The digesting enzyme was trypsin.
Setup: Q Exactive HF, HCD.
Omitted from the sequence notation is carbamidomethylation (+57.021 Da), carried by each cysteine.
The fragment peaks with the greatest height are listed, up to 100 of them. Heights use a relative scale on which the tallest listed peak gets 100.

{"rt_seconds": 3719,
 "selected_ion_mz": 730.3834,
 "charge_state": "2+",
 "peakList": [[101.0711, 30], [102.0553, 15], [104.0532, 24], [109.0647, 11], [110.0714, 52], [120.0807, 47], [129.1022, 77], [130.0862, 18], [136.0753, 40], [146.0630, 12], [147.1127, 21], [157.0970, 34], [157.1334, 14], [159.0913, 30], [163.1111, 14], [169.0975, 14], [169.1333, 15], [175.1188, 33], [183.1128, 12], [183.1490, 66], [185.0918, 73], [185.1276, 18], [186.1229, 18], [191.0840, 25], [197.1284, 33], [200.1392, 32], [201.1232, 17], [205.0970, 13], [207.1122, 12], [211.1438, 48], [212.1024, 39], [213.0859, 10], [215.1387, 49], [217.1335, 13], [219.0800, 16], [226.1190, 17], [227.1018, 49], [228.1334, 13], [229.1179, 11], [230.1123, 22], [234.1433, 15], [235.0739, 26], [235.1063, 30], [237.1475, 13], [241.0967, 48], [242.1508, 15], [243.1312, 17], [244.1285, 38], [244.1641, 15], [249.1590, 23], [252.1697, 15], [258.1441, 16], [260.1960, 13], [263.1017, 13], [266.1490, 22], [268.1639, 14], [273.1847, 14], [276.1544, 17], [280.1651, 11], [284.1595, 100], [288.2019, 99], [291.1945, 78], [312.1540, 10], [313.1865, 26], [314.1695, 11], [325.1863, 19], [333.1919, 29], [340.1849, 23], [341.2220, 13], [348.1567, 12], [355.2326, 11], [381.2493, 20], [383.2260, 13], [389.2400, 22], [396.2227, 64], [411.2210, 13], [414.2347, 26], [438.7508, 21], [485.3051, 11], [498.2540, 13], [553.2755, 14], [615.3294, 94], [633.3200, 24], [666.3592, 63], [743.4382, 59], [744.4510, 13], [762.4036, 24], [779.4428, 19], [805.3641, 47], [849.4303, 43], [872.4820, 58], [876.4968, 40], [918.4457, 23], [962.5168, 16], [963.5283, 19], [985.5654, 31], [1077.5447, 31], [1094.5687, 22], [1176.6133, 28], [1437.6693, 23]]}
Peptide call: SPVVDISFPEIEK (99%)
Mods: none; Elemental formula: C67H106N14O22; Monoisotopic mass: 1458.7606 Da; Matched intensity: 29%; Bonds covered: 10 of 12; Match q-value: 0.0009
Peak identities: 102.0553: immonium E, 120.0807: immonium F, 129.1022: y1-18, 130.0862: y1-17, 147.1127: y1, 157.0970: a2, 185.0918: b2, 258.1441: y2-18, 266.1490: b3-18, 276.1544: y2, 284.1595: b3, 314.1695: internal VVD, 340.1849: internal PEI, 355.2326: a4, 383.2260: b4, 389.2400: y3, 411.2210: internal PVVD, 498.2540: b5, 615.3294: y5, 762.4036: y6, 849.4303: y7, 962.5168: y8, 963.5283: y8 isotope, 1077.5447: y9, 1176.6133: y10